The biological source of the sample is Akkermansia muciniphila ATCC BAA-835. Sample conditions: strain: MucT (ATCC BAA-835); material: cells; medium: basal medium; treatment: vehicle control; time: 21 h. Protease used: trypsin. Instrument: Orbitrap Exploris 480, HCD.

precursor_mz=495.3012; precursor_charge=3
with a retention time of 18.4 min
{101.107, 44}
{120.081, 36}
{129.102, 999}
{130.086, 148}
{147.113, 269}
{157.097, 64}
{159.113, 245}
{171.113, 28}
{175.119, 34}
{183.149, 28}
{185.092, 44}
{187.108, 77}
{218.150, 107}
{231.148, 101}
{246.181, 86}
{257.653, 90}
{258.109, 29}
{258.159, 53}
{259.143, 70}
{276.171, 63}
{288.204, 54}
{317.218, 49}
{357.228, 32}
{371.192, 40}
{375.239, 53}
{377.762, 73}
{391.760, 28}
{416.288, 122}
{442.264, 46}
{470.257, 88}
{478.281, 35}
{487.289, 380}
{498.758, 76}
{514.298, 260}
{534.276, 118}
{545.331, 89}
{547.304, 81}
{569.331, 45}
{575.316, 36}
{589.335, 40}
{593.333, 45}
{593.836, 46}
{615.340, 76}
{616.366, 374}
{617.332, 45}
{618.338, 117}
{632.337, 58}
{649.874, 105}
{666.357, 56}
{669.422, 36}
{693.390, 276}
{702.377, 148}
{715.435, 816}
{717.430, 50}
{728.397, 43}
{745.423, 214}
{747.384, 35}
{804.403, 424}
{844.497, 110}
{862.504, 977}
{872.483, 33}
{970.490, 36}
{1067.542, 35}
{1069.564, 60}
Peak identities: 101.107 Imm-K, 175.119 y1, 257.653 y4 2+, 288.204 y2, 391.760 b7 2+, 514.298 y4, 615.340 y5, 702.377 y6
Putative peptide: VKKLEALSTPELR 90%
Modified residues: none | Monoisotopic mass: 1482.8770 Da | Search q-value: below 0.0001 | Protein's organism: Akkermansia muciniphila | Stretches of unproven order: V1-L7, P10-E11
Likely co-fragmented peptide: KFVAEGLVK (2+, m/z 495.80): 147.113 y1, 246.181 y2, 276.171 b2, 375.239 b3, 416.288 y4, 545.331 y5, 575.316 b5, 616.366 y6, 632.337 b6, 715.435 y7, 745.423 b7, 844.497 b8, 862.504 y8